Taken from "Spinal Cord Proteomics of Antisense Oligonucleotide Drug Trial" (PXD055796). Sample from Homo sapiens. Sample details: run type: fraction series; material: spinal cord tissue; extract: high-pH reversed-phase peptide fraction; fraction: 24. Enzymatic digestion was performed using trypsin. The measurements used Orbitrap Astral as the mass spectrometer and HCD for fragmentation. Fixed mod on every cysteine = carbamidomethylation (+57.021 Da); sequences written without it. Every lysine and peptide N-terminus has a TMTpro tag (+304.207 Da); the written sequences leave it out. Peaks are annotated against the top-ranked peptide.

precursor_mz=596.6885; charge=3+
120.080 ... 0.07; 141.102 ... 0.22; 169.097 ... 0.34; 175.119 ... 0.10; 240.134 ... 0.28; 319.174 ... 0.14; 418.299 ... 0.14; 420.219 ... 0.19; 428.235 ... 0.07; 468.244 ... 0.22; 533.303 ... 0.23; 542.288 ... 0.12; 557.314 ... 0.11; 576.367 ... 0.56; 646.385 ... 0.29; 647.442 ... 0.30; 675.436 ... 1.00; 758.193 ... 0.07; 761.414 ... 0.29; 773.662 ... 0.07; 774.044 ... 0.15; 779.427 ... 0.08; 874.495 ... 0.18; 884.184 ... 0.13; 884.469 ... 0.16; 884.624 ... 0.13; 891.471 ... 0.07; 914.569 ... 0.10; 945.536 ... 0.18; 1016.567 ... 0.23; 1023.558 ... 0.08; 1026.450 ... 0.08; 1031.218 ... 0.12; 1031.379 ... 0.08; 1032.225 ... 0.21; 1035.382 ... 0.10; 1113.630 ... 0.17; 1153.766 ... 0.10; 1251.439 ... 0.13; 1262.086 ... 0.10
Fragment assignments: 175.119 (y1) | 319.174 (y3) | 420.219 (y4) | 533.303 (y5) | 646.385 (y6) | 761.414 (y7) | 874.495 (y8) | 945.536 (y9) | 1016.567 (y10) | 1113.630 (y11) | 557.314 (y11²⁺) | 418.299 (b1) | 576.367 (b3) | 675.436 (b4) | 914.569 (b7) | 647.442 (a4) | 141.102 (internal-PA-CO) | 169.097 (internal-PA) | 240.134 (internal-PAA) | 468.244 (internal-PAALD)
Best hit: LTGVPAALDLITSGR 99%
Elemental formula: C73[13C]7H139N19[15N]2O24
Error: -2.3 ppm
Matched intensity: 71%
Bonds covered: 12 of 14
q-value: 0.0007
Source protein: Peroxisomal bifunctional enzyme (EHHADH, Q08426)
Protein positions: 142-156
Measured neutral mass: 1787.044 Da
Order taken from the database: T2-G3, S13-G14